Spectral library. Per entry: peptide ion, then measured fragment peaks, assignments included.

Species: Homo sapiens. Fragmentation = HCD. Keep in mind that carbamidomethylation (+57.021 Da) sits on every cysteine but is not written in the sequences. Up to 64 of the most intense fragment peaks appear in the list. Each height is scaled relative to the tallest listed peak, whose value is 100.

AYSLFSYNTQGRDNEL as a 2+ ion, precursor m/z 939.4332
129.102	21	?
136.075	52	Y immonium
143.081	10	?
147.111	8	?
155.081	11	?
159.091	7	?
171.076	22	?
173.128	16	int(SL-CO)
175.119	20	?
201.123	16	int(SL)
207.112	39	a2
210.025	15	?
235.107	31	b2
243.133	8	y2-H2O
261.157	7	int(LF)
272.170	9	?
283.138	8	?
299.134	9	?
304.128	59	b3-H2O
322.139	44	b3
348.190	13	int(SLF)
389.219	10	?
396.186	10	?
417.212	25	b4-H2O
435.222	9	b4
551.277	7	?
554.293	7	?
637.300	8	?
646.310	7	y5
662.321	8	?
703.334	39	y6
747.390	8	?
791.367	23	?
813.386	7	y7-H2O
814.369	12	b7-H2O
826.438	19	?
831.393	18	y7
883.449	9	?
915.408	9	y8-NH3
919.418	9	?
922.419	9	?
927.492	11	?
932.442	28	y8
933.434	11	?
952.461	7	?
1028.480	8	y9-H2O
1029.462	13	b9-H2O
1046.482	52	y9
1165.484	8	?
1169.545	8	?
1192.527	7	y10-NH3
1209.545	44	y10
1233.552	12	?
1272.585	11	?
1278.583	10	?
1279.549	17	y11-NH3
1280.569	9	?
1296.577	100	y11
1382.701	8	?
1425.624	7	y12-H2O
1426.630	13	y12-NH3
1443.646	72	y12
1556.721	7	y13
1643.758	12	y14
Estimated confidence: 0.99